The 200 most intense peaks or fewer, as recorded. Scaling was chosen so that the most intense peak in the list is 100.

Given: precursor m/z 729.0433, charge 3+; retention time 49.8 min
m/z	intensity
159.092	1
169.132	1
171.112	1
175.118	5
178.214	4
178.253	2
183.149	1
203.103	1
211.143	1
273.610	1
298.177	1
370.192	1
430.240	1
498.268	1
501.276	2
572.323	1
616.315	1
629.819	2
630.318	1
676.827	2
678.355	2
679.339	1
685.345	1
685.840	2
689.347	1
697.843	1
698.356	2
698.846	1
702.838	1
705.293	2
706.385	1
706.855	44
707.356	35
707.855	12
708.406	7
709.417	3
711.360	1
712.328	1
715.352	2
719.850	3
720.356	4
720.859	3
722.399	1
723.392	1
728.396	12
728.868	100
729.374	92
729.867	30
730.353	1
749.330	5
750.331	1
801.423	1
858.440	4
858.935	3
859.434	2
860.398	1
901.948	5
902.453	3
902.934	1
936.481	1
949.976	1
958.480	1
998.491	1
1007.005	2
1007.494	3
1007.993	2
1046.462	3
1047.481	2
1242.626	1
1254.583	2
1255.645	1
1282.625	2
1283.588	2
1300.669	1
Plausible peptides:
1) ATPLSPLTPGAVDLDVDAPASR, carrying a sodium ion in place of a proton (+21.982 Da) at an undetermined site, 40%
Interpreted peaks: 175.118 [y1], 430.240 [y4], 501.276 [y5], 698.356 [y7-NH3], 702.838 [y14++], 858.440 [y17++], 858.935 [y17++ 13C], 859.434 [y17++ 13C2], 901.948 [y18++], 902.453 [y18++ 13C], 949.976 [y19-NH3++], 958.480 [y19++], 998.491 [y20-NH3++], 1007.005 [y20++], 1242.626 [b13]

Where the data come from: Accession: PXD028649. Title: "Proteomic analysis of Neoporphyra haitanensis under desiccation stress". Sample source (organism): Pyropia haitanensis. The study asks how the intertidal red alga Neoporphyra haitanensis responds at the protein level to desiccation and rehydration cycling. Thalli were air-dried to set relative water contents and then rehydrated. These runs compare fully hydrated thalli with thalli dried to 5% relative water content, using label-free proteomics. Sample details: material: thalli; treatment: desiccation to 5% relative water content. Protein cleavage by trypsin. Spectra were recorded on Orbitrap Fusion Lumos using HCD fragmentation.